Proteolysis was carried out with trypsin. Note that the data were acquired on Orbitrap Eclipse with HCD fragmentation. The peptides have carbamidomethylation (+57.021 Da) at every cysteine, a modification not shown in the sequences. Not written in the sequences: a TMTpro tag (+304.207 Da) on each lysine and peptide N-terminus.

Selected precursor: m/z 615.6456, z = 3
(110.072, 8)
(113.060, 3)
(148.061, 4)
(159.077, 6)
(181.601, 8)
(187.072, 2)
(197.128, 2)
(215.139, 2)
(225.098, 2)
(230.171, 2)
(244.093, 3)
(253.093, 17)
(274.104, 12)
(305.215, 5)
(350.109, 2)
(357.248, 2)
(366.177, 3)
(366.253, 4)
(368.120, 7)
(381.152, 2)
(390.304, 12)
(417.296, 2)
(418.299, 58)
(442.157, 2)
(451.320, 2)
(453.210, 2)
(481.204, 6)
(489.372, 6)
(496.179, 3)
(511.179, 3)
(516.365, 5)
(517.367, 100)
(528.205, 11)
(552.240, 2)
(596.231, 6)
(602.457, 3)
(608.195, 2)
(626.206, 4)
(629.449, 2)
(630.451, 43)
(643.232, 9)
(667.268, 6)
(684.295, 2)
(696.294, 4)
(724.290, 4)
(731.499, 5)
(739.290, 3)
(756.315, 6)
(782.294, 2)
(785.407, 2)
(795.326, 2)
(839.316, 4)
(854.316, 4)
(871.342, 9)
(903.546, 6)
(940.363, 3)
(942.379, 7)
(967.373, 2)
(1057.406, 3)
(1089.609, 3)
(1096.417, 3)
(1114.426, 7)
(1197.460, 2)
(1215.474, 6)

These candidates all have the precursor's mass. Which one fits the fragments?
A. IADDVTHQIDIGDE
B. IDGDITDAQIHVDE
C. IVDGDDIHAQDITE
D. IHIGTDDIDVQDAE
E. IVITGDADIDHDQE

Result: E, IVITGDADIDHDQE.

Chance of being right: 99%
Fragment assignments: 148.061 y1+ +E | 528.205 y4+ +HDQ | 643.232 y5+ +D | 756.315 y6+ +I | 871.342 y7+ +D | 942.379 y8+ +A | 1057.406 y9+ +D | 1114.426 y10+ +G | 1215.474 y11+ +T | 418.299 b1+ +I | 517.367 b2+ +V | 630.451 b3+ +I | 731.499 b4+ +T | 903.546 b6+ +GD | 1089.609 b8+ +AD | 785.407 b12++ | 511.179 y4-NH3+ | 626.206 y5-NH3+ | 739.290 y6-NH3+ | 854.316 y7-NH3+ | 1096.417 y10-H2O+ | 1197.460 y11-H2O+ | 390.304 a1+ | 489.372 a2+ | 602.457 a3+ | 159.077 int. TG | 187.072 int. DA | 197.128 int. IT-H2O | 215.139 int. IT | 225.098 int. DH-CO | 244.093 int. DQ | 253.093 int. DH | 274.104 int. TGD | 366.177 int. IDH | 368.120 int. DHD | 381.152 int. HDQ | 481.204 int. DIDH | 496.179 int. DHDQ | 110.072 imm(H) | 305.215 tag ion